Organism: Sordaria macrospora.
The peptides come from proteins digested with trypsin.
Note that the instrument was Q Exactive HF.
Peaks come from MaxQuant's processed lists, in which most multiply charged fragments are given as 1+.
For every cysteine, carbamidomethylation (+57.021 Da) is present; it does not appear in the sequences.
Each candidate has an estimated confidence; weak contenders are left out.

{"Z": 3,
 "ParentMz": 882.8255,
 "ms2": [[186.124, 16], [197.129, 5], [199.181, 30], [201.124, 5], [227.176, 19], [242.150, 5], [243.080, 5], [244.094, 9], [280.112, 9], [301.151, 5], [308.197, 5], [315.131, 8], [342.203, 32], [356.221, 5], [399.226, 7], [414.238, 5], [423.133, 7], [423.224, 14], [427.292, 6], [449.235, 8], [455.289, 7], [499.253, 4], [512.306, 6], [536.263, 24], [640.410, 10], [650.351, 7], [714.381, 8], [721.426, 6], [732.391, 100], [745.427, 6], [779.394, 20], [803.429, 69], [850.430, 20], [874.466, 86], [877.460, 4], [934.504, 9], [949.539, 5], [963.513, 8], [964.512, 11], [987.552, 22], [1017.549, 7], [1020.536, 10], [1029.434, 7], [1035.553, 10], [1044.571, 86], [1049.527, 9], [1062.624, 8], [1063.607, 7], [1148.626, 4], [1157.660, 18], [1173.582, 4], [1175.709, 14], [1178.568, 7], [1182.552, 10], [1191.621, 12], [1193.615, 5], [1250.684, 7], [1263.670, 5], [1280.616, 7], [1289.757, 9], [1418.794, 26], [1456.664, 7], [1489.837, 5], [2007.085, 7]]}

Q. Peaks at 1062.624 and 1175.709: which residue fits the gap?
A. Gap 113.085: leucine or isoleucine (L/I), residue mass 113.084.

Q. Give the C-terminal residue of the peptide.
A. K, lysine.

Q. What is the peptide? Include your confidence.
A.
  LIDLGKPPIDINEALGIAAPVSGSASK, confident

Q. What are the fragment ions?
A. 732.391 y8; 874.466 y10; 1044.571 y12; 803.429 y9; 342.203 b3; 199.181 a2; 1418.794 b13; 536.263 y6; 987.552 y11; 227.176 b2; 1157.660 y13; 186.124 internal GK; 1175.709 b11; 423.224 internal PPID; 640.410 b6; 1289.757 b12; 244.094 internal NE; 315.131 internal NEA; 1062.624 b10; 714.381 y8-H2O; 449.235 y5; 1250.684 b26(2+); 2007.085 y21; 650.351 internal PPIDIN; 455.289 b4; 399.226 internal IDLG; 512.306 b5; 745.427 b14(2+); 427.292 a4; 242.150 internal ALG; 308.197 internal PPI; 414.238 internal DLGK; 949.539 b19-NH3(2+); 197.129 internal PV; 1489.837 b14; 499.253 internal PVSGSA

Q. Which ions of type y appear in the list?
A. y5, y6, y8, y9, y10, y11, y12, y13 and y21.